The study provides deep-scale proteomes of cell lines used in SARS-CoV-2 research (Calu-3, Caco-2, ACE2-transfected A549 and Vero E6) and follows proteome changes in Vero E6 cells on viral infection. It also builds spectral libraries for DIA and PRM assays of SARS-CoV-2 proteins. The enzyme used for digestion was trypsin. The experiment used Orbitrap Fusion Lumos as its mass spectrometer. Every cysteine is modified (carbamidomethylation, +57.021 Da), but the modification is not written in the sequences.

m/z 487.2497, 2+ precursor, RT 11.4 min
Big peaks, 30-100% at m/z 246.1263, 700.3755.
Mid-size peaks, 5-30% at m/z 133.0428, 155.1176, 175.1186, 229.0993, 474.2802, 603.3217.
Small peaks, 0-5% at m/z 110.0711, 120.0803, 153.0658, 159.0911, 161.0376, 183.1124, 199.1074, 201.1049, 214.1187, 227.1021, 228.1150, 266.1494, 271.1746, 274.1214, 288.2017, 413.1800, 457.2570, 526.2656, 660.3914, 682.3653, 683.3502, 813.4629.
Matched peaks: [(175.1186, "y1"), (288.2017, "y2"), (474.2802, "y3"), (603.3217, "y4"), (700.3755, "y5"), (813.4629, "y6"), (274.1214, "b2"), (271.1746, "y2-17"), (457.2570, "y3-17"), (682.3653, "y5-18"), (683.3502, "y5-17"), (133.0428, "a1"), (246.1263, "a2"), (199.1074, "internal PE-28"), (227.1021, "internal PE"), (413.1800, "internal PEW"), (526.2656, "internal LPEW"), (159.0911, "Imm-W")]
Ranked matches:
1. CLPEWLR, high, 99%
Error: -0.3 ppm | Bond coverage: 6 of 6 | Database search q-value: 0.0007